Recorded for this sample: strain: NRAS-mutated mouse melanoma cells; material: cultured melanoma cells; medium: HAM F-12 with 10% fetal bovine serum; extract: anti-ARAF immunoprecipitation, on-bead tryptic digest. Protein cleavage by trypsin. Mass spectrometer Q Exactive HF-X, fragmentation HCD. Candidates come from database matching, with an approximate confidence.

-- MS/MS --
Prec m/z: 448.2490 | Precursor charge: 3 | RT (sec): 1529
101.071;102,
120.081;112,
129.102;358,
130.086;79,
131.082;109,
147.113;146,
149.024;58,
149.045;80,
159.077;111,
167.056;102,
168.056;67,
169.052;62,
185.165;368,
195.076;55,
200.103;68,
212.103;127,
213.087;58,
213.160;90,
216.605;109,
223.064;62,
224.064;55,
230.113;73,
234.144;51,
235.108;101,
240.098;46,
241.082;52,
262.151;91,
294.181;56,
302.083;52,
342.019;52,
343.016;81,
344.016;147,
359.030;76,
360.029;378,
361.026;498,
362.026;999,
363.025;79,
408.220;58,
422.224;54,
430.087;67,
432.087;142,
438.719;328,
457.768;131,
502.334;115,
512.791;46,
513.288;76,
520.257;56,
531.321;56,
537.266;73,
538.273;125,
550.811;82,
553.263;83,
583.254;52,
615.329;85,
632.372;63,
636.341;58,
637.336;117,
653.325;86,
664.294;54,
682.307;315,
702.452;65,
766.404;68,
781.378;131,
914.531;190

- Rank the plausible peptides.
  ASAAQPDSIGVKAK
Confidence in the match: 99%

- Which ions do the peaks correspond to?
  129.102 y1-H2O
914.531 y9
147.113 y1
457.768 y9^2
212.103 b3-H2O
502.334 y5
159.077 b2
131.082 a2
101.071 immonium Q
130.086 y1-NH3
513.288 y10-NH3^2
230.113 b3
702.452 y7
512.791 y10-H2O^2
Apparently also in the isolation window: IVEMSTSK (2+), giving b2 213.160, y2 234.144, y4 422.224, y5 553.263, y6 682.307, y7 781.378